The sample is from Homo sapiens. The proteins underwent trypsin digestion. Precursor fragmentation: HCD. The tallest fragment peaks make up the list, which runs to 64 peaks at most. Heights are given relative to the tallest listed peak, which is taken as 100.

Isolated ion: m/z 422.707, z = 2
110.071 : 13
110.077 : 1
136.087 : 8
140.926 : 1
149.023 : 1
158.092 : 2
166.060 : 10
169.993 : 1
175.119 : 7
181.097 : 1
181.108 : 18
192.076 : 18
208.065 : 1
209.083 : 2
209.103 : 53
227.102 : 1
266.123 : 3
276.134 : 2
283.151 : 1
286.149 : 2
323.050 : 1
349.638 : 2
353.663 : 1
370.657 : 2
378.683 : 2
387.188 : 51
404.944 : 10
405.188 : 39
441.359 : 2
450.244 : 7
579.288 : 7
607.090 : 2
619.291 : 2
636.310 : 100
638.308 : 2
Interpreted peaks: 110.071 Imm-H, 158.092 y1-NH3, 175.119 y1, 181.108 a2, 209.103 b2, 266.123 b3, 276.134 internal FQ, 286.149 y2-NH3, 387.188 y6++, 450.244 y3, 579.288 y4, 636.310 y5
Peptide matches: {"AHGEFQR": "99%"}
Chemical formula: C36H53N13O11
Explained intensity: 70%
Bond coverage: 5 of 6
Organism: Homo sapiens
Observed mass: 843.399 Da
Order taken from the database: F5-Q6